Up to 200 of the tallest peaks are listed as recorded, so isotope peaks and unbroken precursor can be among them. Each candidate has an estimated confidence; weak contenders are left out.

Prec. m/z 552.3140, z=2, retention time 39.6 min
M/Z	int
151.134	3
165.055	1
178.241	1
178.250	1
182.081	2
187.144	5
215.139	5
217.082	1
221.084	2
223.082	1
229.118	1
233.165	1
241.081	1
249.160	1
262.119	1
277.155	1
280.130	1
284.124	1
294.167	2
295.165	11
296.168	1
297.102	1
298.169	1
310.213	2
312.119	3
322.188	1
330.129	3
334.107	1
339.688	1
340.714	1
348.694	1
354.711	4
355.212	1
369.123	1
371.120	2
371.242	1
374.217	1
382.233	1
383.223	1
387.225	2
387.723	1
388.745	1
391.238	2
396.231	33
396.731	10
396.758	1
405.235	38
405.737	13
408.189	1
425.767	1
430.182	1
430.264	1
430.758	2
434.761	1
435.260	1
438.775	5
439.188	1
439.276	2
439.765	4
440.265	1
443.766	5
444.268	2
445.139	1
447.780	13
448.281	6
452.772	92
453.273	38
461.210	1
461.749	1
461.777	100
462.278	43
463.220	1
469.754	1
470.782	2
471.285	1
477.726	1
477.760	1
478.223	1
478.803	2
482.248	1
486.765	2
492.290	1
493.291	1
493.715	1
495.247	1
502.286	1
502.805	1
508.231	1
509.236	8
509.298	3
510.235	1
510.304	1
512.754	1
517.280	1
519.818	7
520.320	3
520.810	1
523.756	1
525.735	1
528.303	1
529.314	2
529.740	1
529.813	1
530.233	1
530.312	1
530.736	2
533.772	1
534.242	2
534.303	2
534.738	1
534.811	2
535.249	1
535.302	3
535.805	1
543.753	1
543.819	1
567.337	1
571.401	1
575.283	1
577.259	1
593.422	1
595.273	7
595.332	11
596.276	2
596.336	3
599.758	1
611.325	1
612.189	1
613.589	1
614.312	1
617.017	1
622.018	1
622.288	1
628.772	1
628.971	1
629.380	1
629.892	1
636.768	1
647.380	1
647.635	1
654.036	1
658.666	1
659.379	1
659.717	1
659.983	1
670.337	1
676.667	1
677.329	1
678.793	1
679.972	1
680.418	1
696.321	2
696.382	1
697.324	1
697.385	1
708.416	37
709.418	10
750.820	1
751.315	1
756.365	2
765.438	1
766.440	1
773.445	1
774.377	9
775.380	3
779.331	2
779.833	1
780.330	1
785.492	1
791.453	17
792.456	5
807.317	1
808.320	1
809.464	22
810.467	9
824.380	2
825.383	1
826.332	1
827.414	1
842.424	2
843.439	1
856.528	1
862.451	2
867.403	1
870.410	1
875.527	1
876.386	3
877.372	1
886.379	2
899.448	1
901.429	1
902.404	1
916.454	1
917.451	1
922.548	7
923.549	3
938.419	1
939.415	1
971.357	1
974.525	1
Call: HRSTIITLY [confident]
Modifications: none
Formula: C50H82N14O14
Error: -0.0 ppm
Matched intensity: 69%
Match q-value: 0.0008
Organism: Homo sapiens
Precursor neutral mass: 1102.613 Da
Order not shown by the fragments: H1-R2, S3-T4
Fragment assignments: 461.777 (b8 2+); 452.772 (b8-H2O 2+); 462.278 (b8 2+ iso1); 405.235 (b7 2+); 453.273 (b8-H2O 2+ iso1); 708.416 (b6); 396.231 (b7-H2O 2+); 809.464 (b7); 791.453 (b7-H2O); 405.737 (b7 2+ iso1); 295.165 (y2); 595.332 (b5); 396.731 (b7-H2O 2+ iso1); 709.418 (b6 iso1); 810.467 (b7 iso1); 922.548 (b8); 187.144 (internal TI-CO); 792.456 (b7-H2O iso1); 215.139 (internal TI); 354.711 (b6 2+); 509.298 (y4); 923.549 (b8 iso1); 596.336 (b5 iso1); 182.081 (y1); 294.167 (b2); 680.418 (a6); 296.168 (y2 iso1); 482.248 (b4); 355.212 (b6 2+ iso1); 298.169 (b5 2+); 567.337 (a5); 277.155 (y2-H2O); 510.304 (y4 iso1)

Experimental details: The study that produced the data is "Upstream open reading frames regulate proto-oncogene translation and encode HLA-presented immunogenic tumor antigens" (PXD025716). Biological source: Homo sapiens. Recorded for this sample: material: CD34-enriched hematopoietic progenitor cells from mobilized blood; clinical group: benign (no hematological malignancy); extract: HLA class I peptides (W6/32 immunoaffinity); method: nano-LC-MS/MS, Orbitrap Fusion Lumos, CID, positive. The experiment did not involve protease digestion of the sample. Fragmentation was carried out by CID.